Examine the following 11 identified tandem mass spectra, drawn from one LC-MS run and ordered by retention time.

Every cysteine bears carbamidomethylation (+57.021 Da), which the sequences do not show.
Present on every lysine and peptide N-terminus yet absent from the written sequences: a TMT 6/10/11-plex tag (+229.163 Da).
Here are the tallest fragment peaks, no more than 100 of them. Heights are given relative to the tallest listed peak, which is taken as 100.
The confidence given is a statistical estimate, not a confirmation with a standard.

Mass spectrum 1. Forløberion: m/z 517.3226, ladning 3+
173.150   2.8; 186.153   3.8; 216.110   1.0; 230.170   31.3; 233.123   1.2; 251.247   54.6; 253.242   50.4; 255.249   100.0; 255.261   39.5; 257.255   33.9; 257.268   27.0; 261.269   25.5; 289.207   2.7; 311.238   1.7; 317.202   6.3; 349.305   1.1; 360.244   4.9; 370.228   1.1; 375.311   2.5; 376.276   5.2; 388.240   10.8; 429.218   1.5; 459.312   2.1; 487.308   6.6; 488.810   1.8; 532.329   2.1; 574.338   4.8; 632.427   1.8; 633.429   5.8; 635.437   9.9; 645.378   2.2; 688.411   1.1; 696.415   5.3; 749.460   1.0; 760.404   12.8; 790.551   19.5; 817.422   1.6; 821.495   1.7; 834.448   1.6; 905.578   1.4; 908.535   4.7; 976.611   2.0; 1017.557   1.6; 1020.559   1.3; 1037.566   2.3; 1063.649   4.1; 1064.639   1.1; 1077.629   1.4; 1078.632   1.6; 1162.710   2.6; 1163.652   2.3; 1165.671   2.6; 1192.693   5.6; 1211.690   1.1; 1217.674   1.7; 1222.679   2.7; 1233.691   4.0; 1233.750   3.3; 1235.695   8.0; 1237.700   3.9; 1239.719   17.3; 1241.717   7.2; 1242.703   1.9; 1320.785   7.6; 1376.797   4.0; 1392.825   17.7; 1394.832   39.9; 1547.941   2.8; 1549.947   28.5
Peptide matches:
1. SAVSADGKK [highly likely]
Bond coverage: 8 of 8
Annotation:
  376.276 y1
  790.551 y3
  905.578 y4
  976.611 y5
  488.810 y5 2+
  1063.649 y6
  532.329 y6 2+
  1162.710 y7
  1233.750 y8
  317.202 b1
  388.240 b2
  487.308 b3
  574.338 b4
  645.378 b5
  760.404 b6
  817.422 b7
  370.228 b2-H2O
  289.207 a1
  360.244 a2
  459.312 a3
  1549.947 precursor
  230.170 tag ion

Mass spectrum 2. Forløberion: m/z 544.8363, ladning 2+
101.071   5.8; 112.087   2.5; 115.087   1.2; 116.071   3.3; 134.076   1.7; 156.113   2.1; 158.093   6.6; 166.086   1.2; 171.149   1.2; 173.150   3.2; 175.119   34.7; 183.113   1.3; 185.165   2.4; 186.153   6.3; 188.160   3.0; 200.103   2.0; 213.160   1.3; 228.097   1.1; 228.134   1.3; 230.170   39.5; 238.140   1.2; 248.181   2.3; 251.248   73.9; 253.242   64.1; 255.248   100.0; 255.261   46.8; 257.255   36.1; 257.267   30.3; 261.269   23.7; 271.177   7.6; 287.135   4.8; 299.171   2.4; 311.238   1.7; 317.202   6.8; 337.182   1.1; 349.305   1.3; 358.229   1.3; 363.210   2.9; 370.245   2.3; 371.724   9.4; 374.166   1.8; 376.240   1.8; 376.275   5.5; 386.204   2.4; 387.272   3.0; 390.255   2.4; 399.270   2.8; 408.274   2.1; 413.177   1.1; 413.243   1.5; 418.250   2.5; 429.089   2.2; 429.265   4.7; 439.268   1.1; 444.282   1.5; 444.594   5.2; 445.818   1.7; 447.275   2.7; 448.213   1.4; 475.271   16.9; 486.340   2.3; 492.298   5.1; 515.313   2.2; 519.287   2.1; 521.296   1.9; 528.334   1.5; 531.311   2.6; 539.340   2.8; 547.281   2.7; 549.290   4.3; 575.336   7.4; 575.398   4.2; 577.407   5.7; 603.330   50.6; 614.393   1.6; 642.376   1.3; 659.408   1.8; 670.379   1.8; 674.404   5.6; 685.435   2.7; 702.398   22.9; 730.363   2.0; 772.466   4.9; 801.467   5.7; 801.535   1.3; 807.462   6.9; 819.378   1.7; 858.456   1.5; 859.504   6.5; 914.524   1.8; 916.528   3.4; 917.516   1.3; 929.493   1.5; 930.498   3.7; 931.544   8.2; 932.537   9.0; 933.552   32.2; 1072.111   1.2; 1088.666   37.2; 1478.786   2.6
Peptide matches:
1. SSAQVVLR [almost certain]
Bond coverage: 7 of 7
Annotation:
  175.119 y1
  387.272 y3
  486.340 y4
  614.393 y5
  685.435 y6
  772.466 y7
  317.202 b1
  475.271 b3
  603.330 b4
  702.398 b5
  801.467 b6
  158.093 y1-NH3
  271.177 y2-NH3
  370.245 y3-NH3
  376.240 a2
  447.275 a3
  575.336 a4
  674.404 a5
  1088.666 precursor
  101.071 immonium Q
  112.087 immonium R-NH3
  230.170 tag ion

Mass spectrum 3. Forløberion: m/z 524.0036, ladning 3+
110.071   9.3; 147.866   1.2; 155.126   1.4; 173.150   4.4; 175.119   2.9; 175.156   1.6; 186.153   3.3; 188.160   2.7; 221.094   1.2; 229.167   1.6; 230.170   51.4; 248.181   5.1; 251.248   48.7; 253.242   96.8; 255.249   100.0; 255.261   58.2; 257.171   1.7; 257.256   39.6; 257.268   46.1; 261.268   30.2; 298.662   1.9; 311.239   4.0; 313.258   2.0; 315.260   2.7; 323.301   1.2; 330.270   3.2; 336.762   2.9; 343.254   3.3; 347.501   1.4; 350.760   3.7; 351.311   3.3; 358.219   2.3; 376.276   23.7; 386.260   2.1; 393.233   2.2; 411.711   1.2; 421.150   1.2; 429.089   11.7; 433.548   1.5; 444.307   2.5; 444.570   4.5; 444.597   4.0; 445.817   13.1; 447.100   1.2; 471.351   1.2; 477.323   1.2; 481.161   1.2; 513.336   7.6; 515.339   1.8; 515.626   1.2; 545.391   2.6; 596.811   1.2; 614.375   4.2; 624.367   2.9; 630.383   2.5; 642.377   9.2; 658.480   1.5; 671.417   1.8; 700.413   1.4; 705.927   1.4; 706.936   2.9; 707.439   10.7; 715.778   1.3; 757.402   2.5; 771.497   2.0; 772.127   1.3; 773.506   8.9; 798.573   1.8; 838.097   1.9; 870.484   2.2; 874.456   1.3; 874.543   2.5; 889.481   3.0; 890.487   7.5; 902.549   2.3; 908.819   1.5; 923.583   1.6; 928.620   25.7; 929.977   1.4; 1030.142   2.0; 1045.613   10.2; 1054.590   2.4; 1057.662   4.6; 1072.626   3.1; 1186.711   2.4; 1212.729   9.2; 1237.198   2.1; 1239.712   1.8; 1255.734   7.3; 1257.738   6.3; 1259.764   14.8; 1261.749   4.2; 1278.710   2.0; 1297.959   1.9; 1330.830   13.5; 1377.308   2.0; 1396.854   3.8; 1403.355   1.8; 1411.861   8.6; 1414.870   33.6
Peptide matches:
1. IKIDEHK [highly likely]
Bond coverage: 6 of 6
Annotation:
  376.276 y1
  513.336 y2
  257.171 y2 2+
  642.377 y3
  757.402 y4
  870.484 y5
  614.375 y6 2+
  343.254 b1
  350.760 b2 2+
  928.620 b4
  1057.662 b5
  624.367 y3-H2O
  315.260 a1
  110.071 immonium H
  230.170 tag ion

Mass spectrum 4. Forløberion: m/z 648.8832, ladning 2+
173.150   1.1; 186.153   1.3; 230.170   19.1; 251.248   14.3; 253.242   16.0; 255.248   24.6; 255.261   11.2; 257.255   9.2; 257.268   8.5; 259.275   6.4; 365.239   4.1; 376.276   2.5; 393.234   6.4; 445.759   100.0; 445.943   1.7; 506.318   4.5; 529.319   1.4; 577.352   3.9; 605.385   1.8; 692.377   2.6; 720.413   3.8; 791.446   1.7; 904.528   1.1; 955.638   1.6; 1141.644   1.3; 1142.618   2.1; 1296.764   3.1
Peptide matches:
1. YLVDSNK [highly likely]
Bond coverage: 5 of 6
Annotation:
  376.276 y1
  577.352 y3
  692.377 y4
  791.446 y5
  904.528 y6
  393.234 b1
  506.318 b2
  605.385 b3
  720.413 b4
  365.239 a1
  1296.764 precursor
  230.170 tag ion

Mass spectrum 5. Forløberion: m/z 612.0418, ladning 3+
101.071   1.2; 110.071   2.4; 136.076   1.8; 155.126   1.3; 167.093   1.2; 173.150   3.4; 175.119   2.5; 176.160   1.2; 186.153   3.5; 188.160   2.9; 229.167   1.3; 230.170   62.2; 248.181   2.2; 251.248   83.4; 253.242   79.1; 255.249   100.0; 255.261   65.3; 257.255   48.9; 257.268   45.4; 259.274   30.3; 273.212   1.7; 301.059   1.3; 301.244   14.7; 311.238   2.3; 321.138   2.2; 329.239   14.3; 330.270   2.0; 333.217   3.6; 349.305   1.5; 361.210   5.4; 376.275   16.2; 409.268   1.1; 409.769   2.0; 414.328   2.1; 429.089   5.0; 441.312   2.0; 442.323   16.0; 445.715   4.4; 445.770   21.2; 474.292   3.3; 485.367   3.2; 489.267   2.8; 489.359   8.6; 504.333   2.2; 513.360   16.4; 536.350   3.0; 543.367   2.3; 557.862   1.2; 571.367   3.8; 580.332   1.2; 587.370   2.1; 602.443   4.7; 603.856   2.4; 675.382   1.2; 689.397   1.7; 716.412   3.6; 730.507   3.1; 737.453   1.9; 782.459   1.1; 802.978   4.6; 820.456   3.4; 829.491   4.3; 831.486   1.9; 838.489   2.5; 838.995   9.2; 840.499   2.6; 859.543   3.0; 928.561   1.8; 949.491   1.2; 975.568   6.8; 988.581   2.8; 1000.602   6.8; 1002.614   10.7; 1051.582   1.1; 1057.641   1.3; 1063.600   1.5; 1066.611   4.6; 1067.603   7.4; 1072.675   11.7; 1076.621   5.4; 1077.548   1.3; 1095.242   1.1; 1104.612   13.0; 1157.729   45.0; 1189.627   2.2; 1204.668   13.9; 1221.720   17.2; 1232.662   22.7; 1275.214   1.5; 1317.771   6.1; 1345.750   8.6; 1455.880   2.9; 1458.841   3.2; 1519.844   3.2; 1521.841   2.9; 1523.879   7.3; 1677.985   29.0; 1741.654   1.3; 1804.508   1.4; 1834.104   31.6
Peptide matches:
1. MQKEEQLLK [highly likely]
Bond coverage: 8 of 8
Annotation:
  376.275 y1
  489.359 y2
  602.443 y3
  730.507 y4
  859.543 y5
  988.581 y6
  737.453 y8 2+
  361.210 b1
  489.267 b2
  975.568 b4
  1104.612 b5
  1232.662 b6
  1345.750 b7
  1458.841 b8
  1455.880 y8-H2O
  829.491 b3-NH3
  333.217 a1
  1076.621 a5
  1204.668 a6
  1834.104 precursor
  101.071 immonium Q
  230.170 tag ion

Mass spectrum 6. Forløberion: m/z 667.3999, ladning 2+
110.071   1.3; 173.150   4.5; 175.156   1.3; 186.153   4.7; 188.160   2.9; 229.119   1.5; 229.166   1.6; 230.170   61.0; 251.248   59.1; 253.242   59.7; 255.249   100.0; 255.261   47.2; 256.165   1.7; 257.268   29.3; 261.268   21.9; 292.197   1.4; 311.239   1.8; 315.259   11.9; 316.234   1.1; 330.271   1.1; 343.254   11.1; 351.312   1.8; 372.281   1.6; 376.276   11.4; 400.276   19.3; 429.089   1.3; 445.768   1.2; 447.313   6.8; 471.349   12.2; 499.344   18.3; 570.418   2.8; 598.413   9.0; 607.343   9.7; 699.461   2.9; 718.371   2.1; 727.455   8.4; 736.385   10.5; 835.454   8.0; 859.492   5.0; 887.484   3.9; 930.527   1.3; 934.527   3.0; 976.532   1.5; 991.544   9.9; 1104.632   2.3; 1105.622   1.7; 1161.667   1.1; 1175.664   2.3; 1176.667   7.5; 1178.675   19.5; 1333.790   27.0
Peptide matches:
1. LGVVECAK [almost certain]
Bond coverage: 7 of 7
Annotation:
  376.276 y1
  447.313 y2
  607.343 y3
  736.385 y4
  835.454 y5
  934.527 y6
  991.544 y7
  343.254 b1
  400.276 b2
  499.344 b3
  598.413 b4
  727.455 b5
  887.484 b6
  718.371 y4-H2O
  315.259 a1
  372.281 a2
  471.349 a3
  570.418 a4
  699.461 a5
  859.492 a6
  1333.790 precursor
  256.165 internal-GVV
  230.170 tag ion

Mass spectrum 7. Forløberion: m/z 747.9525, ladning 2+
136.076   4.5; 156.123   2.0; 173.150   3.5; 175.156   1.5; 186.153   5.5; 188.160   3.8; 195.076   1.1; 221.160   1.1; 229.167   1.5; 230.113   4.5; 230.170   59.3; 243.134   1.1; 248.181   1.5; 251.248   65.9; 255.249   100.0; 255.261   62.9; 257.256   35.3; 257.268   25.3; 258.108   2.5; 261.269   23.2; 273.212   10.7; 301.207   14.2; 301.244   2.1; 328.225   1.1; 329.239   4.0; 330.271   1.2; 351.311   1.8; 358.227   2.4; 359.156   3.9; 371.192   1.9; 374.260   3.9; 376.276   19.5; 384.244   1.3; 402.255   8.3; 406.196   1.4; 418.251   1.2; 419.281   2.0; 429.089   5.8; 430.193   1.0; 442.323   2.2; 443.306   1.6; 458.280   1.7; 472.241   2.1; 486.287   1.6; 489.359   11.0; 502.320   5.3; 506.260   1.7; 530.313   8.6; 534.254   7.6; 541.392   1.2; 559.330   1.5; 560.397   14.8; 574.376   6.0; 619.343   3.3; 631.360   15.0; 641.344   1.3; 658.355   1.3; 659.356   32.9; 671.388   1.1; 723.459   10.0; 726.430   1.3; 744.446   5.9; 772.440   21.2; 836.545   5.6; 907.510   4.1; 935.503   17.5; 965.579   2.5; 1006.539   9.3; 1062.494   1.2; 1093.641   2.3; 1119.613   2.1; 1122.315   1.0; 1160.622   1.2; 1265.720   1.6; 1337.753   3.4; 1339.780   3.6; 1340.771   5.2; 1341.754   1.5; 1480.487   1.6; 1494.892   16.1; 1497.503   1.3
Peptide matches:
1. ATQELYAIK [almost certain]
Bond coverage: 8 of 8
Annotation:
  376.276 y1
  489.359 y2
  560.397 y3
  723.459 y4
  836.545 y5
  965.579 y6
  1093.641 y7
  301.207 b1
  402.255 b2
  530.313 b3
  659.356 b4
  772.440 b5
  935.503 b6
  1006.539 b7
  384.244 b2-H2O
  641.344 b4-H2O
  273.212 a1
  374.260 a2
  502.320 a3
  631.360 a4
  744.446 a5
  907.510 a6
  1494.892 precursor
  359.156 internal-TQE
  371.192 internal-QEL
  406.196 internal-ELY
  472.241 internal-TQEL
  534.254 internal-QELY
  136.076 immonium Y
  230.170 tag ion

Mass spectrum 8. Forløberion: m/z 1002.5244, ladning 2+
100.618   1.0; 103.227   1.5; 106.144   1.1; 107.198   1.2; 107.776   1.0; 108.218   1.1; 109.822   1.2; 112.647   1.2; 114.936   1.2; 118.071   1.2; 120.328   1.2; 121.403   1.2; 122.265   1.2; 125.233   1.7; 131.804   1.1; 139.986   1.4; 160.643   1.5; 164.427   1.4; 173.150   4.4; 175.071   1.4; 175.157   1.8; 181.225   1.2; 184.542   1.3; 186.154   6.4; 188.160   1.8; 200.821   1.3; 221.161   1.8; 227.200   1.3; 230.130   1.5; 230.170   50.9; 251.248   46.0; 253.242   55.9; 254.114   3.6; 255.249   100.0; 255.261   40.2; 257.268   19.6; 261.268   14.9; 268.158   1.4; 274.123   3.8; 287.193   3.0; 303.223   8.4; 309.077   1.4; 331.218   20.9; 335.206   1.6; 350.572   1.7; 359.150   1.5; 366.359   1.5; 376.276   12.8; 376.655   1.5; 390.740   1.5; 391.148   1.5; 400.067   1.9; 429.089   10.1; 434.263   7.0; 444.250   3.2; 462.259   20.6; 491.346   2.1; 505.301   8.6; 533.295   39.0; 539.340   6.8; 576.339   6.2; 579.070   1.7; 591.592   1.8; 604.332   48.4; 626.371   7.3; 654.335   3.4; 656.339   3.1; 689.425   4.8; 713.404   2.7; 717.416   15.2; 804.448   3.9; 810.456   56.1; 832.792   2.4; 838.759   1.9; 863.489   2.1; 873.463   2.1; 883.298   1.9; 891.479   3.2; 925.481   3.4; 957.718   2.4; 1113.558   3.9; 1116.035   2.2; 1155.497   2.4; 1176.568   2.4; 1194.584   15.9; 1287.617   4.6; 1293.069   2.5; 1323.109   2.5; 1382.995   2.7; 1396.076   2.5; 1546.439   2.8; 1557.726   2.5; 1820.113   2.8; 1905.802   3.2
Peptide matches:
1. TMAAISSSTDPSSYK [almost certain]
Bond coverage: 13 of 14
Annotation:
  376.276 y1
  539.340 y2
  626.371 y3
  713.404 y4
  810.456 y5
  925.481 y6
  1113.558 y8
  1287.617 y10
  331.218 b1
  462.259 b2
  533.295 b3
  604.332 b4
  717.416 b5
  804.448 b6
  891.479 b7
  1194.584 b10
  444.250 b2-H2O
  873.463 b7-H2O
  1176.568 b10-H2O
  303.223 a1
  434.263 a2
  505.301 a3
  576.339 a4
  689.425 a5
  863.489 a7
  274.123 internal-MAA
  391.148 internal-SSTD
  230.170 tag ion

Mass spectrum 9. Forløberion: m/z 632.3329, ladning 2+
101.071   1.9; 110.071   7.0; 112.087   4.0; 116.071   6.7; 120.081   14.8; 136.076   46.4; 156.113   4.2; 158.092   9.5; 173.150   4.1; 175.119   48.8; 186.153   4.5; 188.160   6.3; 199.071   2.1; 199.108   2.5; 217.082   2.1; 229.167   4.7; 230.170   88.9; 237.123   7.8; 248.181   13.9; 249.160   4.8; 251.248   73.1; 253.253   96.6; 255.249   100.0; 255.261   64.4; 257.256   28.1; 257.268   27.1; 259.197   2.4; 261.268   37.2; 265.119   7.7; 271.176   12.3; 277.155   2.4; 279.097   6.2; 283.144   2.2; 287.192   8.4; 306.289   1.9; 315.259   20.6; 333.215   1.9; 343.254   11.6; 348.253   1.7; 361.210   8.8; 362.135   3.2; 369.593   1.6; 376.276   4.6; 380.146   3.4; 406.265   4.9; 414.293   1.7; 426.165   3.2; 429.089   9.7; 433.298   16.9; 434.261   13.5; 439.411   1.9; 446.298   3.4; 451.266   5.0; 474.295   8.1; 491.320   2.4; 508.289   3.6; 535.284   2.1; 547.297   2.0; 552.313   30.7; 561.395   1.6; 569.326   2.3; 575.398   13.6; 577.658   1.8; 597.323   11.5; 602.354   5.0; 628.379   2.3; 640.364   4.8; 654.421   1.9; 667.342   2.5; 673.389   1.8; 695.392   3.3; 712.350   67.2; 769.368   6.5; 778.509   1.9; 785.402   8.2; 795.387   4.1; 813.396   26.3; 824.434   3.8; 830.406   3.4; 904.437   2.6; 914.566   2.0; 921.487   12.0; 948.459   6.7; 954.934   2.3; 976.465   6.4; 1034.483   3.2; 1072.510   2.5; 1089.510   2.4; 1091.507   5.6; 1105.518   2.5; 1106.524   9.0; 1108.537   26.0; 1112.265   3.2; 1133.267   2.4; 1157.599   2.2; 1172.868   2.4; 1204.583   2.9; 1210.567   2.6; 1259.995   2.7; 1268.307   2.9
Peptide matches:
1. GFYDTYLR [almost certain]
Bond coverage: 7 of 7
Annotation:
  175.119 y1
  451.266 y3
  552.313 y4
  667.342 y5
  830.406 y6
  287.192 b1
  434.261 b2
  597.323 b3
  712.350 b4
  813.396 b5
  976.465 b6
  158.092 y1-NH3
  271.176 y2-NH3
  535.284 y4-NH3
  795.387 b5-H2O
  259.197 a1
  406.265 a2
  569.326 a3
  785.402 a5
  362.135 internal-YDT-H2O
  380.146 internal-YDT
  426.165 internal-FYD
  112.087 immonium R-NH3
  120.081 immonium F
  136.076 immonium Y
  230.170 tag ion

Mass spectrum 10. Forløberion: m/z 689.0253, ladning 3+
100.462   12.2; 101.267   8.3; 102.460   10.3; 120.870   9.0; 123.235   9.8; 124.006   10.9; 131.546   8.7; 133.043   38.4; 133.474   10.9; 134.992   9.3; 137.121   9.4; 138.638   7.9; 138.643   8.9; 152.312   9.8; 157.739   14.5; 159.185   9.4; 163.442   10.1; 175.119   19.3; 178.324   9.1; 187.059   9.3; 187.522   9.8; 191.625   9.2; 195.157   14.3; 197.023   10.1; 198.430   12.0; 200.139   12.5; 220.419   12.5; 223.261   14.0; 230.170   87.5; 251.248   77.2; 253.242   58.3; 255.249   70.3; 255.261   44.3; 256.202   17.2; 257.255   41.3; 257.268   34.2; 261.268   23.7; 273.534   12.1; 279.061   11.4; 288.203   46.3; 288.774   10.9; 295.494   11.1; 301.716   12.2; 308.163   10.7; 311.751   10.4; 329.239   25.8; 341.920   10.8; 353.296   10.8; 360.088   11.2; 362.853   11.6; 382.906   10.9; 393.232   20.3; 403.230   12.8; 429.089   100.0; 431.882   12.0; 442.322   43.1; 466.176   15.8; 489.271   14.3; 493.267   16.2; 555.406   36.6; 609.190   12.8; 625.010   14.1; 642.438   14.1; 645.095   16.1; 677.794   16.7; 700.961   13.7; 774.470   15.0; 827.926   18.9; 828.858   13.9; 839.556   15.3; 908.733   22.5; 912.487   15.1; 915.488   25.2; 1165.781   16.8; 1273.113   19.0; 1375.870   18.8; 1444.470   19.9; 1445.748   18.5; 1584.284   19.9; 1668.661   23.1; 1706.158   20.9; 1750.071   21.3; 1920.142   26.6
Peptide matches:
1. VLLSCSTCQVGVEDLR [highly likely]
Bond coverage: 8 of 15
Annotation:
  175.119 y1
  288.203 y2
  403.230 y3
  915.488 y8
  329.239 b1
  442.322 b2
  555.406 b3
  642.438 b4
  133.043 immonium C(cam)
  230.170 tag ion

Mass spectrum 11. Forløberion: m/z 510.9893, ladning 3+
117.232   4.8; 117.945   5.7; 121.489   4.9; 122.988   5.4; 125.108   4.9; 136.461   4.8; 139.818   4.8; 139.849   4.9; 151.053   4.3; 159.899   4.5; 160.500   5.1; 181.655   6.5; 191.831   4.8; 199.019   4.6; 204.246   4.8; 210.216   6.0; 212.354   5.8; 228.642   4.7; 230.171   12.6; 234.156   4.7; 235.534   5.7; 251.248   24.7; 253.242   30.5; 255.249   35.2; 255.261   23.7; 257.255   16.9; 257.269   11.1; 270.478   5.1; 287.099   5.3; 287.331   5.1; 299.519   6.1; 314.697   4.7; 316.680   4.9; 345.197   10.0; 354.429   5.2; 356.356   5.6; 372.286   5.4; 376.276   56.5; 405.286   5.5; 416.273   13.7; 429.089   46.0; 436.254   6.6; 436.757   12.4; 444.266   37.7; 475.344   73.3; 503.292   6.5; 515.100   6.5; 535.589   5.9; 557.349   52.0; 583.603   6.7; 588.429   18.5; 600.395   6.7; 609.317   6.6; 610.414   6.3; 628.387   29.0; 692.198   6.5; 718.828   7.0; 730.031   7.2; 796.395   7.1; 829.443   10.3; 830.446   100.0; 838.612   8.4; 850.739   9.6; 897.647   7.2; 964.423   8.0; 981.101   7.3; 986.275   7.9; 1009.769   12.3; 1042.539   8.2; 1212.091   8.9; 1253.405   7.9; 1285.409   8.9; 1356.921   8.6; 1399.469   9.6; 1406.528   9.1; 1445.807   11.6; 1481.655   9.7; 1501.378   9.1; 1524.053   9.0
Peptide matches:
1. DVLASDLLVK [almost certain]
Bond coverage: 8 of 9
Annotation:
  376.276 y1
  475.344 y2
  588.429 y3
  345.197 b1
  444.266 b2
  557.349 b3
  628.387 b4
  830.446 b6
  416.273 a2
  600.395 a4
  230.171 tag ion

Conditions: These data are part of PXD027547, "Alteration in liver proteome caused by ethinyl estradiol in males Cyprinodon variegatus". The sample analysed here came from Cyprinodon variegatus. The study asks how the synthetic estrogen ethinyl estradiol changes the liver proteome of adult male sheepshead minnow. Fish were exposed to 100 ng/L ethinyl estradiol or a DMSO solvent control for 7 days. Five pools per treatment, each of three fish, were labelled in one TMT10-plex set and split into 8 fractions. Experimental condition: run type: fraction series; material: liver; sex: male; TMT mix: 5 ethinyl estradiol 100 ng/L pools and 5 solvent control (DMSO) pools; time: 7 days exposure. The enzyme used for digestion was trypsin. Data were collected on LTQ Orbitrap Elite.